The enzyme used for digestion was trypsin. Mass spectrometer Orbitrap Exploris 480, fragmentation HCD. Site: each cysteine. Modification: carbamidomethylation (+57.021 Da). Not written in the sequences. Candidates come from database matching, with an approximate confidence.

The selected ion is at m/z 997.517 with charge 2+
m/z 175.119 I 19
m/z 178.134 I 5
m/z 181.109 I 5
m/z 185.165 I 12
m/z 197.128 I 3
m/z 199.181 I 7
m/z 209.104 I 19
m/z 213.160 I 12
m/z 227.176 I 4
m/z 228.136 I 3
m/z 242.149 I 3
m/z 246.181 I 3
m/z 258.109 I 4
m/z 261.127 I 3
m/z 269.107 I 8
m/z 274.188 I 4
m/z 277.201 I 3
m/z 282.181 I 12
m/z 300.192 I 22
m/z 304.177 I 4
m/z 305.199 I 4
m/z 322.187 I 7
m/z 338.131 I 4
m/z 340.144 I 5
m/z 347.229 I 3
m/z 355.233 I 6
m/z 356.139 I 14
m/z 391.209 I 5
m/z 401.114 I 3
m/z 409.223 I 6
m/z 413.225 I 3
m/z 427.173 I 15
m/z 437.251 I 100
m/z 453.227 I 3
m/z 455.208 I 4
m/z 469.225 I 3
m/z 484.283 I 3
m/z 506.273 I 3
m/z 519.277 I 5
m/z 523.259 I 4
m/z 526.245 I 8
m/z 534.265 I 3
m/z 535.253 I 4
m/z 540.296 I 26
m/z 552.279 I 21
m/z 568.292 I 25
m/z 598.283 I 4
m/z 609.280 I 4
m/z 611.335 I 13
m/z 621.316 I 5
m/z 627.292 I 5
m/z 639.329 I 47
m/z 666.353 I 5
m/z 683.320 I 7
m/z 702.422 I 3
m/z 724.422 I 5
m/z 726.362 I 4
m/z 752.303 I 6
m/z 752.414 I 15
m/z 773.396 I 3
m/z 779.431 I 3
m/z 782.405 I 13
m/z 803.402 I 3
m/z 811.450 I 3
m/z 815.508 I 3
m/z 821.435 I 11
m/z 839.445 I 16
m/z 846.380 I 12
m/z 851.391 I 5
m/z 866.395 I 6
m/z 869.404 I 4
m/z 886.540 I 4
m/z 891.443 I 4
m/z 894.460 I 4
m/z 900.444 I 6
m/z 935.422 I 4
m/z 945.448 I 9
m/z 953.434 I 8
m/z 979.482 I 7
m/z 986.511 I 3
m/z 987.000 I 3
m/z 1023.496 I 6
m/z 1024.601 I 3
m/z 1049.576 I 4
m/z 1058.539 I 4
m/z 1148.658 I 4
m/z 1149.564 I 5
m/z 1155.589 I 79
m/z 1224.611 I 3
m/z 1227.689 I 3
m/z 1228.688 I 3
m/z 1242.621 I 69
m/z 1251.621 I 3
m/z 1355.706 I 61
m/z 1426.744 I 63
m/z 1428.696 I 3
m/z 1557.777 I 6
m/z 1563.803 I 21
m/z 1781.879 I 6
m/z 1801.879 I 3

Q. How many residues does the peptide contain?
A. 17 residues long.

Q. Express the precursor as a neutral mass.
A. 1993.019 Da, which is the difference m/z − 1.00728 multiplied by 2.

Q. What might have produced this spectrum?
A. IVSMHALSPIVYMN(+0.98)YVR (high)

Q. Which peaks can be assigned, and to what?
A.
175.119 → y1
181.109 → int. HA-28
185.165 → a2
209.104 → int. HA
213.160 → b2
269.107 → int. MH
274.188 → y2
282.181 → b3-18
300.192 → b3
322.187 → int. HAL
338.131 → int. SMH-18
340.144 → int. MHA
356.139 → int. SMH
409.223 → int. HALS
413.225 → b4-18
427.173 → int. SMHA
437.251 → y3
453.227 → int. MHAL
455.208 → int. VSMH
534.265 → y4-18
535.253 → y4-17
540.296 → a5
552.279 → y4
568.292 → b5
611.335 → a6
621.316 → b6-18
639.329 → b6
683.320 → y5
724.422 → a7
752.414 → b7
773.396 → y13-18^2
782.405 → y13^2
811.450 → a8
821.435 → b8-18
839.445 → b8
846.380 → y6
891.443 → y15^2
945.448 → y7
1049.576 → b10
1058.539 → y8
1148.658 → b11
1155.589 → y9
1224.611 → y10-18
1242.621 → y10
1355.706 → y11
1426.744 → y12
1557.777 → b14
1563.803 → y13
1781.879 → y15

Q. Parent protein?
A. Egg-specific protein (693022, Q17219), residues 348 to 364.

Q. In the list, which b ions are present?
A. b2, b3, b5, b6, b7, b8, b10, b11 and b14.

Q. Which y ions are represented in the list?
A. y1, y2, y3, y4, y5, y6, y7, y8, y9, y10, y11, y12, y13 and y15.

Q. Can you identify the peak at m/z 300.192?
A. Assignment for m/z 300.192: b3, i.e. the first 3 residues (IVS), charge 1+.